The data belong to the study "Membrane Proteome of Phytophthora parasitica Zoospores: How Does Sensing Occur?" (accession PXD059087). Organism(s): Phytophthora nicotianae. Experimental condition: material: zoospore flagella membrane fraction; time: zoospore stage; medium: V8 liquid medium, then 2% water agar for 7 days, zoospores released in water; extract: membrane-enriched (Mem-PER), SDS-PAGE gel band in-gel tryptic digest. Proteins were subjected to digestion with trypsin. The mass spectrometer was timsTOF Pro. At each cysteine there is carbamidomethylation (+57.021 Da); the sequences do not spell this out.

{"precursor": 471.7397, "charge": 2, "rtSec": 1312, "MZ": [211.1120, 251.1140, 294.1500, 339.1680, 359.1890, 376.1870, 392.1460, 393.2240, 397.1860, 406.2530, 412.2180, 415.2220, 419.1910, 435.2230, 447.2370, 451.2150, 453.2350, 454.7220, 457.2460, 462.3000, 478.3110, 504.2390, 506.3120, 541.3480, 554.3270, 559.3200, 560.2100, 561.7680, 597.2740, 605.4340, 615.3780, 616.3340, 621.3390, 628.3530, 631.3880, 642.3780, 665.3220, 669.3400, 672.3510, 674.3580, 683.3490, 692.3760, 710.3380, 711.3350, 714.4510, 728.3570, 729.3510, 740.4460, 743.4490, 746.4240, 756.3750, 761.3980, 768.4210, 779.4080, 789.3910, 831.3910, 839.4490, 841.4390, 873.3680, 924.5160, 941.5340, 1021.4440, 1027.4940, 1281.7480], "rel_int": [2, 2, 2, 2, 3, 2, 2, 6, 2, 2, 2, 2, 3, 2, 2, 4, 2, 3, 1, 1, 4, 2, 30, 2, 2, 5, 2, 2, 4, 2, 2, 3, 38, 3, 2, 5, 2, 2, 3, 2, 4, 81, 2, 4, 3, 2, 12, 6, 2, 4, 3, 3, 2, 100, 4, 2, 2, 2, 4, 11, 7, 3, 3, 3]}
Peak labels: y3 +FAR at 393.2240 | y4 +L at 506.3120 | y5 +D at 621.3390 | y6 +A at 692.3760 | y7 +S at 779.4080 | y7-H2O at 761.3980 | a3 at 294.1500 | internal-DLF at 376.1870
Proposed sequence: YSADLFAR (prob. 0.99)
PTMs: none
Chemical formula: C43H63N11O13
Monoisotopic mass: 941.4607 Da
Precursor error: +4.4 ppm
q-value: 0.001
Neutral mass: 941.465 Da
Order not shown by the fragments: F6-R8